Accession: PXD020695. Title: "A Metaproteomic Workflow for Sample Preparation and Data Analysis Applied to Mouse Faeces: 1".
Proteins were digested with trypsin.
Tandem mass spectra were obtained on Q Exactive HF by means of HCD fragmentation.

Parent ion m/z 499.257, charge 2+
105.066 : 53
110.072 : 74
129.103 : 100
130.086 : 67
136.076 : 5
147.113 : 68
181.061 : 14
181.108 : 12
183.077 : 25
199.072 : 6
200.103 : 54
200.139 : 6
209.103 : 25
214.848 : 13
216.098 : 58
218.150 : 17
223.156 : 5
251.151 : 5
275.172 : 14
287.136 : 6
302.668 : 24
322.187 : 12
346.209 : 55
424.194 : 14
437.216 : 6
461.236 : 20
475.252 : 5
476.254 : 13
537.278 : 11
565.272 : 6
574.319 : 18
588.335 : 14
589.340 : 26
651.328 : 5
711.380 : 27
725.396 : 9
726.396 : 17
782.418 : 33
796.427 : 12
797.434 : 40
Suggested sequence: SQAHIDAGAK (high)
Calculated mass: 996.4989 Da
Explained intensity: 72%
Cleavages seen: 8 of 9
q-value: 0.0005
Observed mass: 996.499 Da
Order not shown by the fragments: S1-Q2
Fragment annotation:
105.066 : 53 = ?
110.072 : 74 = immonium H
129.103 : 100 = y1-H2O+
130.086 : 67 = y1-NH3+
136.076 : 5 = ?
147.113 : 68 = y1+
181.061 : 14 = ?
181.108 : 12 = int AH-CO
183.077 : 25 = ?
199.072 : 6 = b2-NH3+
200.103 : 54 = int QA
200.139 : 6 = y2-H2O+
209.103 : 25 = int AH
214.848 : 13 = ?
216.098 : 58 = b2+
218.150 : 17 = y2+
223.156 : 5 = int HI-CO
251.151 : 5 = int HI
275.172 : 14 = y3+
287.136 : 6 = b3+
302.668 : 24 = ?
322.187 : 12 = int AHI
346.209 : 55 = y4+
424.194 : 14 = b4+
437.216 : 6 = int AHID
461.236 : 20 = y5+
475.252 : 5 = ?
476.254 : 13 = ?
537.278 : 11 = b5+
565.272 : 6 = ?
574.319 : 18 = y6+
588.335 : 14 = ?
589.340 : 26 = ?
651.328 : 5 = ?
711.380 : 27 = y7+
725.396 : 9 = ?
726.396 : 17 = ?
782.418 : 33 = y8+
796.427 : 12 = ?
797.434 : 40 = ?